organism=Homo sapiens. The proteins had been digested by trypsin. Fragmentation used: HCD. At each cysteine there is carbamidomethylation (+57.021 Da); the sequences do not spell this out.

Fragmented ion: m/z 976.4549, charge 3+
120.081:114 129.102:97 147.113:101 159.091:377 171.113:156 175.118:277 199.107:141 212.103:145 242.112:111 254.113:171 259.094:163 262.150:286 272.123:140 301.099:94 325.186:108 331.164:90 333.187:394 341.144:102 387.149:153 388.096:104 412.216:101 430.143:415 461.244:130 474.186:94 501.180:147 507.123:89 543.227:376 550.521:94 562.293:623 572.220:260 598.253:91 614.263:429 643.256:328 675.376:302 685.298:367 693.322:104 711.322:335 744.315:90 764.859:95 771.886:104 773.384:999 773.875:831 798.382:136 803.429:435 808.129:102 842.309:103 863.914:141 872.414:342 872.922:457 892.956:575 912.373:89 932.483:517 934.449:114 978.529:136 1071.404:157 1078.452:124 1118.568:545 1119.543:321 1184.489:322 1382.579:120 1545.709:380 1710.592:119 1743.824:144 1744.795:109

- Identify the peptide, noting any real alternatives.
  EAASDPSDSPNLPTPGSWWEQLTQASR [0.99]

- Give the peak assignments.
  175.118 y1; 262.150 y2; 333.187 y3; 461.244 y4; 562.293 y5; 675.376 y6; 803.429 y7; 932.483 y8; 1118.568 y9; 773.384 y13++; 1743.824 y15; 872.414 y15++; 272.123 b3; 474.186 b5; 1071.404 b11; 1184.489 b12; 1382.579 b14; 764.859 y13-NH3++; 863.914 y15-NH3++; 254.113 b3-H2O; 341.144 b4-H2O; 842.309 b9-H2O; 171.113 internal PT-CO; 199.107 internal PT; 212.103 internal PN; 242.112 internal PGS; 325.186 internal PNL; 387.149 internal SDPS; 412.216 internal SPNL; 159.091 imm(W); 872.922 y15++ iso1

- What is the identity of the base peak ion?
  The ion at m/z 773.384 is y13++, corresponding to the last 13 residues (PGSWWEQLTQASR), charge 2+.

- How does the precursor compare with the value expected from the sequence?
  The m/z calculates to 976.4529, so the error is +2.0 ppm.

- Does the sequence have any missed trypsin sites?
  No missed sites.

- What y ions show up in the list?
  y1, y2, y3, y4, y5, y6, y7, y8, y9, y13 and y15.